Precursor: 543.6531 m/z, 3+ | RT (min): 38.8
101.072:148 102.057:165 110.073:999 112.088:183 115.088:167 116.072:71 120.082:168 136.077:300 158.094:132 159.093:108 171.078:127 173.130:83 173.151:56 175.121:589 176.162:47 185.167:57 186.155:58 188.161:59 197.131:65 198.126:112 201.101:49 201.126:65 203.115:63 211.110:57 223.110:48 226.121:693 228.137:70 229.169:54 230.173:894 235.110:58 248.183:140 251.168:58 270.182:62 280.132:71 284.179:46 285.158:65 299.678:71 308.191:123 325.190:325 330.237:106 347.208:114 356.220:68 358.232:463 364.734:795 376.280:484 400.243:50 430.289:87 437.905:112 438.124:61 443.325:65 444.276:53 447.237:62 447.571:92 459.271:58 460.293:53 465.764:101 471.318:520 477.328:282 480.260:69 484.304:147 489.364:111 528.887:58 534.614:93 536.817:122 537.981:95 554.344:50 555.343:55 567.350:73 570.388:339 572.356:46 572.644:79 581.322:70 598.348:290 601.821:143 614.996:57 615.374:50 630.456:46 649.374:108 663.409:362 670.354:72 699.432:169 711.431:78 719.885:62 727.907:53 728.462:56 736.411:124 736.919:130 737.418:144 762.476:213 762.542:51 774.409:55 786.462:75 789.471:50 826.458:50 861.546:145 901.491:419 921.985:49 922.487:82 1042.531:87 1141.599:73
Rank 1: [TMT6plex]-QLVESDINGLRR, uncertain, 50%; or [TMT6plex]-QLVESDLNGLRR, uncertain, 50%
Neutral mass: 1627.937 Da
Ions assigned for the leading candidate:
ion	m/z
immonium Q	101.072
immonium E	102.057
immonium R-NH3	112.088
y1-NH3	158.094
y1	175.121
intact tag	230.173
y4^2+	251.168
internal ING	285.158
y5-NH3^2+	299.678
y5^2+	308.191
a1	330.237
y6-NH3^2+	356.220
b1	358.232
y6^2+	364.734
a2	443.325
y8^2+	465.764
b2	471.318
y4-NH3	484.304
prec-NH3^3+	537.981
b3	570.388
y5-NH3	598.348
y5	615.374
b4	699.432
y6-NH3	711.431
y6	728.462
b5	786.462
y7-NH3	826.458
b6	901.491
y9-NH3	1042.531
y10-NH3	1141.599

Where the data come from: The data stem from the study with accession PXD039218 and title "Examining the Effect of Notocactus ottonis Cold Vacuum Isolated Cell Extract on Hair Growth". Sample details: organism: Mus musculus; material: skin; treatment: vehicle (propylene glycol, ethanol, water); time: 1 week; fraction: 4. Protein cleavage by trypsin. MS/MS on Q Exactive, fragmentation by HCD.